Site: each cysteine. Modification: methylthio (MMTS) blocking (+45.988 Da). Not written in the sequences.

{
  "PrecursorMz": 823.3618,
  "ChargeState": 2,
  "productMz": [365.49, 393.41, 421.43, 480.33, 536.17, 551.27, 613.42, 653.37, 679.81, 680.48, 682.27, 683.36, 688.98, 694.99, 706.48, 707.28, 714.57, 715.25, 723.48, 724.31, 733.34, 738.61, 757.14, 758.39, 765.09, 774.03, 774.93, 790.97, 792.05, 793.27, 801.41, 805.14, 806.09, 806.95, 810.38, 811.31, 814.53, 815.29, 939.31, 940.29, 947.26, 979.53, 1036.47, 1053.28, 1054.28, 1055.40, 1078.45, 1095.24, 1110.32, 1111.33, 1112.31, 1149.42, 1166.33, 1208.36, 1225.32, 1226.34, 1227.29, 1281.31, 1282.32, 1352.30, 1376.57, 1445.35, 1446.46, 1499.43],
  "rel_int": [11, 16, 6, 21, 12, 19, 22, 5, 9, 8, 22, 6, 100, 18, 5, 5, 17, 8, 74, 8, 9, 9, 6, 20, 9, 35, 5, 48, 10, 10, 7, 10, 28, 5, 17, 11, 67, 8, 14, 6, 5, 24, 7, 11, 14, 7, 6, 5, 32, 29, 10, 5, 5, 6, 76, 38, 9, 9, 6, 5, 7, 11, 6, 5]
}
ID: VTGYN[+0.9840]GNEQMADAFK (prob. 0.90); alternatively VTGYNGN[+0.9840]EQMADAFK (prob. 0.05)
The fragments leave the site open.
PTMs: deamidation on N5
Error: +0.0 ppm
Intensity explained: 55%
Cleavages seen: 14 of 14
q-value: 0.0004
Protein's organism: Bemisia tabaci
Annotated peaks for the first candidate:
y4: 480.33
b5: 536.17
y5: 551.27
y11^2+: 613.42
y6: 682.27
y6 M+1: 683.36
y12^2+: 694.99
b7: 707.28
y13^2+: 723.48
y14^2+: 774.03
y7: 810.38
y7 M+1: 811.31
parent-H2O^2+: 814.53
y8: 939.31
y8 M+1: 940.29
b9-NH3: 947.26
y9-NH3: 1036.47
y9: 1053.28
b10-NH3: 1078.45
b10: 1095.24
y10: 1110.32
b11-NH3: 1149.42
b11: 1166.33
y11-NH3: 1208.36
y11: 1225.32
y11 M+1: 1226.34
b12: 1281.31
b12 M+1: 1282.32
b13: 1352.30
y13: 1445.35
y13 M+1: 1446.46
b14: 1499.43

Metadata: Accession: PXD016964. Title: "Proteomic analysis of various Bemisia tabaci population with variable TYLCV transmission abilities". Organism of origin: Bemisia tabaci. Enzyme: trypsin. The instrument was LTQ Orbitrap Velos. Expect fragment mass errors of up to 0.5 m/z.